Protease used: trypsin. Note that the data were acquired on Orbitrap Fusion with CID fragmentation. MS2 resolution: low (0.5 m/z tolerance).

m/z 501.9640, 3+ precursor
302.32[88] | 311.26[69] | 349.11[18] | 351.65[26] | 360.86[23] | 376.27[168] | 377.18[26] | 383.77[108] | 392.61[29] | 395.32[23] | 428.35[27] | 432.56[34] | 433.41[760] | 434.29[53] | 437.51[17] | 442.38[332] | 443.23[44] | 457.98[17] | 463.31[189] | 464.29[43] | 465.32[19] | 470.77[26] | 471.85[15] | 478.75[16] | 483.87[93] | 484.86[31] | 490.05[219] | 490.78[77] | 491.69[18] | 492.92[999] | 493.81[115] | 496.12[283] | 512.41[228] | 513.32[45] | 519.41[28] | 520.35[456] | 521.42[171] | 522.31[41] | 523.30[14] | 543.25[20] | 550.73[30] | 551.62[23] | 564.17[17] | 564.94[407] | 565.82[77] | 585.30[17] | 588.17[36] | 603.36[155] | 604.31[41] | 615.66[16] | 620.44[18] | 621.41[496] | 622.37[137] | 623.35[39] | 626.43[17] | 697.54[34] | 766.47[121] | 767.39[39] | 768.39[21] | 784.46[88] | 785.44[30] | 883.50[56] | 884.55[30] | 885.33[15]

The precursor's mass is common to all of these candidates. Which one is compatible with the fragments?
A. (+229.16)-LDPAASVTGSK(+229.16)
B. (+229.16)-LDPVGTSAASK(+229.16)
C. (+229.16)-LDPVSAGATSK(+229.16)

Answer: A

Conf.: very strong
Ion assignments: 360.86 = y5++ | 376.27 = y1 | 377.18 = y1 iso1 | 383.77 = b6-H2O++ | 433.41 = b7-H2O++ | 442.38 = b7++ | 463.31 = y2 | 464.29 = y2 iso1 | 483.87 = b8-H2O++ | 492.92 = b8++ | 496.12 = prec-H2O+++ | 512.41 = b9-H2O++ | 520.35 = y3 | 564.94 = b10++ | 603.36 = y4-H2O | 621.41 = y4 | 622.37 = y4 iso1 | 697.54 = b5 | 766.47 = b6-H2O | 767.39 = b6-H2O iso1 | 784.46 = b6 | 785.44 = b6 iso1 | 883.50 = b7 | 884.55 = b7 iso1